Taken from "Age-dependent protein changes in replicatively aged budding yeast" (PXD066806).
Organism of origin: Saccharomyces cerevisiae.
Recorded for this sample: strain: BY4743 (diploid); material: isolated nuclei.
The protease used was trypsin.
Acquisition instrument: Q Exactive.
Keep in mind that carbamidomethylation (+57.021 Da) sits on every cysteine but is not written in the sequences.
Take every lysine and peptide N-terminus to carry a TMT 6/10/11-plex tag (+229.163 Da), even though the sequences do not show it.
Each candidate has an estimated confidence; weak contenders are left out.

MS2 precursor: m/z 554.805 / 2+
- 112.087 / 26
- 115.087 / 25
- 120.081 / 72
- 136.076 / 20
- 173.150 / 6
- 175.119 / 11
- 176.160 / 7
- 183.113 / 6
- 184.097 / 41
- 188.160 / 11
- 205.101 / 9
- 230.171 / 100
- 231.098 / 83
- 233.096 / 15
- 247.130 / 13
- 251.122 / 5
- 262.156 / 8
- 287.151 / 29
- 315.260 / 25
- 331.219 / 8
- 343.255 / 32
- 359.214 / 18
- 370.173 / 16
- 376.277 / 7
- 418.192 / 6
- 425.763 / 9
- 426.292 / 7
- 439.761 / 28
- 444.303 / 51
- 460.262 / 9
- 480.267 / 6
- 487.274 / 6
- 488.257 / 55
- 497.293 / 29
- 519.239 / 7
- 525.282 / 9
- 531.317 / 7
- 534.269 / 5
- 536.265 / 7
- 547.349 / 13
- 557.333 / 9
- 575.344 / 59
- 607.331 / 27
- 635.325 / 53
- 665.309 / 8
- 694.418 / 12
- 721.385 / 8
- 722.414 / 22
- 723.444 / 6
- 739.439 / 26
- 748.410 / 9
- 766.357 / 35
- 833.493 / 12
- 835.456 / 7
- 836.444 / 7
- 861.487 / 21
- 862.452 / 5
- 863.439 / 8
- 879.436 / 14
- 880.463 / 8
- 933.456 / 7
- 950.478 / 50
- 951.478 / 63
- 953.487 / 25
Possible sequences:
1. ITMFRPD (confidence 0.95)
Intensity explained: 47%
Cleavages seen: 5 of 6
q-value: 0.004
Observed mass: 1107.595 Da
Order not fixed by the main ion series: P6-D7
Fragment annotation:
231.098,y2 +PD
534.269,y4 +FR
665.309,y5 +M
766.357,y6 +T
343.255,b1 +I
444.303,b2 +T
575.344,b3 +M
722.414,b4 +F
439.761,b5(2+) +R
370.173,y3-NH3
426.292,b2-H2O
557.333,b3-H2O
861.487,b5-NH3
315.260,a1
547.349,a3
694.418,a4
536.265,internal TMFR
112.087,immonium R-NH3
120.081,immonium F
230.171,tag ion